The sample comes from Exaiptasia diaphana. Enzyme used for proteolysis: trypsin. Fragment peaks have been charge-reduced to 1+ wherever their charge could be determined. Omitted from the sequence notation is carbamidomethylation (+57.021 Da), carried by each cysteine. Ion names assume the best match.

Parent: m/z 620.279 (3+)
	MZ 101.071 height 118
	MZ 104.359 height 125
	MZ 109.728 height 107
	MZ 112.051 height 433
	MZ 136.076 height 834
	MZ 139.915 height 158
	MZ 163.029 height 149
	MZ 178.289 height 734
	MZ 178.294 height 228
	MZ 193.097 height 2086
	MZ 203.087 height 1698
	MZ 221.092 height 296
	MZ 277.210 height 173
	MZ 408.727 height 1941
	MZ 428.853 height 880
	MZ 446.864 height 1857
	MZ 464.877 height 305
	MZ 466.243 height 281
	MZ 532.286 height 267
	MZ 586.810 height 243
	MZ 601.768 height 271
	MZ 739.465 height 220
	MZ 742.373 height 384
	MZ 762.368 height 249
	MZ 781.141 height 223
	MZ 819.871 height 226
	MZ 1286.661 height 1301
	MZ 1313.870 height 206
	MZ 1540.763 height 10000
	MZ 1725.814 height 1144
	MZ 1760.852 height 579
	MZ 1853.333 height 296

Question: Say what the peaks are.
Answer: y4 = 532.29 | y6++ = 408.73 | y7++ = 466.24 | y9++ = 586.81 | y10 = 1286.66 | y13++ = 819.87 | b2 = 221.09 | y12-H3PO4++ = 742.37 | y13-H3PO4 = 1540.76 | a2 = 193.10 | immonium Q = 101.07 | immonium Y = 136.08

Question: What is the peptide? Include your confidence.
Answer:
  GYGS(ph)QNQLDQRPPYR - near certain

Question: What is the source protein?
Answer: Uncharacterized protein (A0A913XA51), residues 2182 to 2196.

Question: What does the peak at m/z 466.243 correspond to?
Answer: That's y7++ at m/z 466.243, in other words the last 7 residues (DQRPPYR), charge 2+.

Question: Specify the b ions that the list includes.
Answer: b2.

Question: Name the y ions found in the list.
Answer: y4, y6, y7, y9, y10 and y13.